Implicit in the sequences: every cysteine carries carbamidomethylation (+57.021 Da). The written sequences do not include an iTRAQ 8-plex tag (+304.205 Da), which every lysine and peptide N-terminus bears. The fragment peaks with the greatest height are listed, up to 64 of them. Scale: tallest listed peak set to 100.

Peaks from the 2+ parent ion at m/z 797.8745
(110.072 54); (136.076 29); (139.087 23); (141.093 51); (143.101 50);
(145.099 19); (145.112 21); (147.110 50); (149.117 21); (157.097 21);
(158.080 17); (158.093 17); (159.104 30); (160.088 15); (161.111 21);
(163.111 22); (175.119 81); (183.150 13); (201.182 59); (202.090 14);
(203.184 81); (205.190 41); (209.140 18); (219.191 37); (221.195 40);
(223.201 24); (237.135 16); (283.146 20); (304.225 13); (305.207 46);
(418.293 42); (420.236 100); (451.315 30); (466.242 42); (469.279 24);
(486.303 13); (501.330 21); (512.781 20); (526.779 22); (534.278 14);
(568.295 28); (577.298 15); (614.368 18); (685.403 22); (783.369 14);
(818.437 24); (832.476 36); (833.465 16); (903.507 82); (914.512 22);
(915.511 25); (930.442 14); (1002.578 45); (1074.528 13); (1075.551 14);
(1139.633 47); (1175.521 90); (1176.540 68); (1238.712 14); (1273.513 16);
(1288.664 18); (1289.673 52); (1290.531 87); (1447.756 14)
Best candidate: N(deam)NMFTSEAGYR (near certain)
Calculated monoisotopic mass: 1593.7400 Da
Mass error: -3.5 ppm
Intensity explained: 19%
Backbone bonds with an ion: 6 of 10
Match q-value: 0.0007
Fragment ions: 175.119 y1; 466.242 y4; 783.369 y7; 930.442 y8; 1175.521 y10; 420.236 b1; 534.278 b2; 158.093 y1-NH3; 136.076 immonium Y

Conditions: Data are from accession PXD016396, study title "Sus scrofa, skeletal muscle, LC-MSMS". Species sampled: Sus scrofa domesticus. Sample details: run type: fraction series; strain: Duroc x Landrace x Large White crossbred; material: longissimus dorsi skeletal muscle; multiplexed diets: control (1.31% lysine), lysine deficiency (0.83% lysine), lysine rescue, pooled reference; fraction: 10. Enzymatic digestion was performed using trypsin. Which instrument and fragmentation? Orbitrap Fusion and HCD.